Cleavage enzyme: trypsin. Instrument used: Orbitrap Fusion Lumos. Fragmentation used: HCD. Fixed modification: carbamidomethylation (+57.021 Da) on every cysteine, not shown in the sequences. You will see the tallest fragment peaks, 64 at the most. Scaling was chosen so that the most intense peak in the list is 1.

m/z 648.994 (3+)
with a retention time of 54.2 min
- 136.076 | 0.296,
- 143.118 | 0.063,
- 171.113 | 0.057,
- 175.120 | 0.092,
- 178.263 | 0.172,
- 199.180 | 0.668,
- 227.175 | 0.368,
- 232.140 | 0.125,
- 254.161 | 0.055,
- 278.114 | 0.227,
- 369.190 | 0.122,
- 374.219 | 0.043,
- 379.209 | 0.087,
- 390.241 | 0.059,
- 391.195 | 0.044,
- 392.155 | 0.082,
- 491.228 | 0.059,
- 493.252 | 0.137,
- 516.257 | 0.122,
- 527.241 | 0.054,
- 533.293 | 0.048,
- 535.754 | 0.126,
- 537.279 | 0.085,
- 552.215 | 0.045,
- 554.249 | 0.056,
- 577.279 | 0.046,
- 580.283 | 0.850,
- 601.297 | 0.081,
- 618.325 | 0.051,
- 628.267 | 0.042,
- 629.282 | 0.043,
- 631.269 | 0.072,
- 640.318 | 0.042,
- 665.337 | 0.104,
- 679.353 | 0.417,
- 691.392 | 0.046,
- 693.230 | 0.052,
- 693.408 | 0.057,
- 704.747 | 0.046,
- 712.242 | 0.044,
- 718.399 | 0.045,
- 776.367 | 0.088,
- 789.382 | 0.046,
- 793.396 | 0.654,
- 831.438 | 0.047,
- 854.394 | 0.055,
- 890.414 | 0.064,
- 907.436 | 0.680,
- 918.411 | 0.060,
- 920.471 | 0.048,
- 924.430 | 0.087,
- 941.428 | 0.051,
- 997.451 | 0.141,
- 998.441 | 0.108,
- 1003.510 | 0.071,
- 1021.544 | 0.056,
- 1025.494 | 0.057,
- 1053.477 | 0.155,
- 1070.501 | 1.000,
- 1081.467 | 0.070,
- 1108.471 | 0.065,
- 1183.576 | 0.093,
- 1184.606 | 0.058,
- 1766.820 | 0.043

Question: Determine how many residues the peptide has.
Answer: 17 amino acid residues.

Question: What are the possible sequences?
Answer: KTFVSQASATMQQYAQR (prob. 99%)

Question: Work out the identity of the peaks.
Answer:
m/z 793.40: y6
m/z 136.08: Y immonium
m/z 665.34: y5
m/z 1183.58: y10
m/z 175.12: y1
m/z 776.37: y6-NH3
m/z 924.43: y7
m/z 537.28: y4
m/z 1003.51: b10-H2O
m/z 1025.49: y8
m/z 1021.54: b10
m/z 920.47: b9
m/z 831.44: b8-H2O
m/z 374.22: y3
Probably mixed in: LLYNNVSNFGR, 2+, precursor 648.84. Ions: b2 227.18, y2 232.14, y3 379.21, b3 390.24, y4 493.25, y5 580.28, b5 618.33, y6 679.35, y8 907.44, y9 1070.50